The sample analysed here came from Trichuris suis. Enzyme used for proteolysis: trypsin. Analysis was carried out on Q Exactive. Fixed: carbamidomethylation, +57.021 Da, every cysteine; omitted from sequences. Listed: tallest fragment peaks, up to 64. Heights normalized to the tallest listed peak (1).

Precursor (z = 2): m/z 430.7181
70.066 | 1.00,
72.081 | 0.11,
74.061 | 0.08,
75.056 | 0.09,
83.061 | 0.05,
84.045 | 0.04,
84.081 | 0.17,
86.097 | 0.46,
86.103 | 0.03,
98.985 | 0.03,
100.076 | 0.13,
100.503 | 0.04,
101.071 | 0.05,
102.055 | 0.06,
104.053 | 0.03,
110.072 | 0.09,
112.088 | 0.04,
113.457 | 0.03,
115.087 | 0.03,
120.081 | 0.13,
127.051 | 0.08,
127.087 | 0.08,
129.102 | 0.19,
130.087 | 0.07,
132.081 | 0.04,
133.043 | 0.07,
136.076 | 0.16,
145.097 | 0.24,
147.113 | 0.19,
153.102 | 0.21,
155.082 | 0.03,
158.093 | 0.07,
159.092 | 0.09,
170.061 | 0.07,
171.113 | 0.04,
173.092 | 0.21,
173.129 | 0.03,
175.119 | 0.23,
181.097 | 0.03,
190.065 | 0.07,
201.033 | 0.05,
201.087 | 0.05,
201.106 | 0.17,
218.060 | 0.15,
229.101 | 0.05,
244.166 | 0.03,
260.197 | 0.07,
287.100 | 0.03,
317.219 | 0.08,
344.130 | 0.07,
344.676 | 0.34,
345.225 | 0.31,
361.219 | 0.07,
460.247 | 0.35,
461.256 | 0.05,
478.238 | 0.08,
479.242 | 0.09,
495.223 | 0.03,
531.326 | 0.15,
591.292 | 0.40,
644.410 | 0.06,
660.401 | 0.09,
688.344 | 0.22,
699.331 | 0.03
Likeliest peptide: ATPMDIGR, 0.99
Calculated monoisotopic mass: 859.4222 Da
Bonds covered: 5 of 7
Taxon: Trichuris suis
Measured neutral mass: 859.422 Da
Order taken from the database: A1-T2, I6-G7
Assignments: 70.066 is P immonium | 86.097 is L/I immonium | 591.292 is y5 | 460.247 is y4 | 344.676 is y6++ | 345.225 is y3 | 145.097 is a2 | 175.119 is y1 | 688.344 is y6 | 173.092 is b2 | 201.106 is internal PM-CO | 74.061 is T immonium | 344.130 is internal PMD | 158.093 is y1-NH3 | 229.101 is internal PM | 112.088 is R-NH3 immonium | 171.113 is internal IG | 155.082 is b2-H2O | 104.053 is M immonium